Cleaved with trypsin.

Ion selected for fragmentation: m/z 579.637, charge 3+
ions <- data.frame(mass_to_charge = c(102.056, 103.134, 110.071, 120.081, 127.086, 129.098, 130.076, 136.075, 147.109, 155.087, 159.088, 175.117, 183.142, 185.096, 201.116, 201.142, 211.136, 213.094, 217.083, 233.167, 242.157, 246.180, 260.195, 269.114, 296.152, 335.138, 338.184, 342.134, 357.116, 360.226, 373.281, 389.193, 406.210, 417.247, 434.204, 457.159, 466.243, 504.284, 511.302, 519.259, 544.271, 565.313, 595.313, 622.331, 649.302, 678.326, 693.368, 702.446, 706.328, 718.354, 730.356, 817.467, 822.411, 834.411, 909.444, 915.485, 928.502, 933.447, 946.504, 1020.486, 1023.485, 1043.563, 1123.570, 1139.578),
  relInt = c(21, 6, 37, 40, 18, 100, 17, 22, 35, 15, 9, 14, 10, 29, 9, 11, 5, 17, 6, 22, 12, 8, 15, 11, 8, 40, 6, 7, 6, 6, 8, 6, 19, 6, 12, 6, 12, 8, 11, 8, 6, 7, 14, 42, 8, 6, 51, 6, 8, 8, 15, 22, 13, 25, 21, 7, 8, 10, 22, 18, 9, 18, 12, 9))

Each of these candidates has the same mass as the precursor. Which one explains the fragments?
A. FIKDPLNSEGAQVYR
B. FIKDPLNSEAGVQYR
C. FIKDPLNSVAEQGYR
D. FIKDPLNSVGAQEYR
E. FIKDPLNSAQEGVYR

Best fit: B
A count of matched b and y ions gives 9 for A, 11 for B, 7 for C, 7 for D and 8 for E.

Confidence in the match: 99%
Fragment assignments:
* 693.368 = y6+
* 622.331 = y5+
* 120.081 = imm F
* 233.167 = a2+
* 136.075 = imm Y
* 909.444 = y8+
* 102.056 = imm E
* 730.356 = y13-NH3++
* 175.117 = y1+
* 822.411 = y7+
* 466.243 = y3+
* 1023.485 = y9+
* 504.284 = b4+
* 565.313 = y4+
* 915.485 = b8+
* 338.184 = y2+